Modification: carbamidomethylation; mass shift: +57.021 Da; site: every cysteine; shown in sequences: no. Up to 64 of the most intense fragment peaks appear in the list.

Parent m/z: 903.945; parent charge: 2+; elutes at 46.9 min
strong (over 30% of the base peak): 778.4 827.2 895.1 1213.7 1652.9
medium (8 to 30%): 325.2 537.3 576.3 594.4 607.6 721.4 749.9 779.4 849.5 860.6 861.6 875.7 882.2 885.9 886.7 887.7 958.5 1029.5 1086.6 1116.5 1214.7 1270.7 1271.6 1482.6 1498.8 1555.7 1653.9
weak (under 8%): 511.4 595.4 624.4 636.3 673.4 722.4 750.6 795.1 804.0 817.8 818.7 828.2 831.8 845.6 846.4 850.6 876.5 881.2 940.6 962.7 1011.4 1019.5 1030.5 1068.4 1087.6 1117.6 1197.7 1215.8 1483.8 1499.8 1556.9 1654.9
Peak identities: nothing assigned
Rank 1: no reliable match

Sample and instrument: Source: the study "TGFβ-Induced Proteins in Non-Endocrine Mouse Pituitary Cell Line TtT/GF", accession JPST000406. The specimen is from Mus musculus. Sample conditions: strain: TtT/GF; material: cultured cells; silac mix: vehicle (light) and TGFβ (heavy); fraction: fraction 16. The digesting enzyme was trypsin. Which instrument? LTQ Orbitrap. Low-resolution MS/MS; allow 0.5 m/z on fragment masses.